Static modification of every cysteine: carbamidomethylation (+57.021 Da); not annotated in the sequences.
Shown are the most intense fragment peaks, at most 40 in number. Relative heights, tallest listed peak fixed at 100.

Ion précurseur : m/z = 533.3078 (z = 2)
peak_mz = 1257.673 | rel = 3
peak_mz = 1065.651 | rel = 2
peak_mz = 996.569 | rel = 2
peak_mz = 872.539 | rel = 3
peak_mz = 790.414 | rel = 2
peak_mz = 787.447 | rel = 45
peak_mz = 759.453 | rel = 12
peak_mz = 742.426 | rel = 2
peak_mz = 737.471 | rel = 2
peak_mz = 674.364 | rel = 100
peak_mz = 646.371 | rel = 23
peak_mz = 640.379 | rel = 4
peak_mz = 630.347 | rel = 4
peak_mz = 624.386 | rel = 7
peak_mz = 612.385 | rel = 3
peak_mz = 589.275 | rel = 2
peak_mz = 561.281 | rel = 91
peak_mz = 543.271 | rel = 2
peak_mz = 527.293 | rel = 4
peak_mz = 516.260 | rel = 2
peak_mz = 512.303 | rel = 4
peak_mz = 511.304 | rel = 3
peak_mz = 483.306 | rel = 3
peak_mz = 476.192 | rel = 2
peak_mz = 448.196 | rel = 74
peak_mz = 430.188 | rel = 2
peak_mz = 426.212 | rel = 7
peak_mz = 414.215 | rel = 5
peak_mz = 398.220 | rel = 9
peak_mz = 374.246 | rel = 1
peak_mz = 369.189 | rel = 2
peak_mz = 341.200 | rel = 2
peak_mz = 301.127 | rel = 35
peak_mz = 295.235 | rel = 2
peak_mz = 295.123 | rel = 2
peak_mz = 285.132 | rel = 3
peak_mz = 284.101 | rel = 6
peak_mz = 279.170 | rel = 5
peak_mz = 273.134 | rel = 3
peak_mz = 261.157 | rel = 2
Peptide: YHFLILLF
ID confidence: firm
Also possible: nothing close
Mods: none | Calculated monoisotopic mass: 1064.6059 Da | Precursor error: -4.5 ppm | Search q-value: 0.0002 | Protein: FACT complex subunit SSRP1 (Ssrp1, Q08943) | Residues: 270-277 | Organism: Mus musculus | Neutral mass: 1064.601 Da | Peptide ends: one end was not made by the enzyme
Assigned peaks: y2 = 279.170 | b2 = 301.127 | b3 = 448.196 | b4 = 561.281 | b5 = 674.364 | b6 = 787.447 | y2-H2O = 261.157 | b3-H2O = 430.188 | b4-H2O = 543.271 | a2 = 273.134 | a5 = 646.371 | a6 = 759.453 | int(HF) = 285.132 | int(HFL) = 398.220 | int(HFLI) = 511.304

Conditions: Species: Mus musculus. Recorded for this sample: treatment: proximity-dependent biotinylation of Lima1 interactors; extract: anti-biotin antibody enrichment of biotinylated peptides. The protease used was trypsin. The instrument used was timsTOF Pro. Fragment peaks have been charge-reduced to 1+ wherever their charge could be determined.